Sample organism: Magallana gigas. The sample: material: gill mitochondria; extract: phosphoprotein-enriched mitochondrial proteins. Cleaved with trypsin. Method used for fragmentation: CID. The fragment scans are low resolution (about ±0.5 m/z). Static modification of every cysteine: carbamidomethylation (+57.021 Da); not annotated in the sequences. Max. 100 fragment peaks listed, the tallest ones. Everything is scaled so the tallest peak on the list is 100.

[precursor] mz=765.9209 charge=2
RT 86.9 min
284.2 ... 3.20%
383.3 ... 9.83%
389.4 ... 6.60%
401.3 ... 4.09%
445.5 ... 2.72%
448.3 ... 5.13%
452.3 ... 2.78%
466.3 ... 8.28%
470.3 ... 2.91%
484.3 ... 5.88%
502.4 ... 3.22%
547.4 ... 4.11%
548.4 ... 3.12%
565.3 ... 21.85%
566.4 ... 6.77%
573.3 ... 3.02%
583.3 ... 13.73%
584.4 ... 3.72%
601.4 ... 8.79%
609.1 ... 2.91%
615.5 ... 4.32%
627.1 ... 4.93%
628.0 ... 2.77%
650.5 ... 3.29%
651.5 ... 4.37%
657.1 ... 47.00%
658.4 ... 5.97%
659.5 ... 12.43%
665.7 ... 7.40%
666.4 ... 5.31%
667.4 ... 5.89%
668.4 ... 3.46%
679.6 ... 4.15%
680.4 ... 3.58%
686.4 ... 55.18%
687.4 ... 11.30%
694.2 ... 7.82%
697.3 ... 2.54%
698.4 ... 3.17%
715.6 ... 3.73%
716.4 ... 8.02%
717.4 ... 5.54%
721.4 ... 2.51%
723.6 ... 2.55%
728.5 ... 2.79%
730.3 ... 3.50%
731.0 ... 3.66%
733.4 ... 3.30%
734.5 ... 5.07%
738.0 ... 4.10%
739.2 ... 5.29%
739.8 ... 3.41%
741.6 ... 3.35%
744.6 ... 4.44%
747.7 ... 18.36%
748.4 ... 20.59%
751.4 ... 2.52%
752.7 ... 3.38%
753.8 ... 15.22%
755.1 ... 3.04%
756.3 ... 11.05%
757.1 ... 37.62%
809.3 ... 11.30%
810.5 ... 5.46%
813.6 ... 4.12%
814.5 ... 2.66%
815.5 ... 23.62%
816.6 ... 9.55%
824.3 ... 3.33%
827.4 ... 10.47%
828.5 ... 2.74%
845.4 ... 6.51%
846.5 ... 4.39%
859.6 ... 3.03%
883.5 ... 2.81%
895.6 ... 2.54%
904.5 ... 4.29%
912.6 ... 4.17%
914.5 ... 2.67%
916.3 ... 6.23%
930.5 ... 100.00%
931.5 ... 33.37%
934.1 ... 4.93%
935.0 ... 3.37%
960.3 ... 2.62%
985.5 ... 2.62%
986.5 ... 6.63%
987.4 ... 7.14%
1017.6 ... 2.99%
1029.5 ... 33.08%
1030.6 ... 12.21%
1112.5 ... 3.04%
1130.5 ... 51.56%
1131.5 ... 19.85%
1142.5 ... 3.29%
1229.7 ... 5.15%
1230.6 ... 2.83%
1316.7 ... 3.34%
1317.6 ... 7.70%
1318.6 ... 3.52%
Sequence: unknown
Measured neutral mass: 1529.827 Da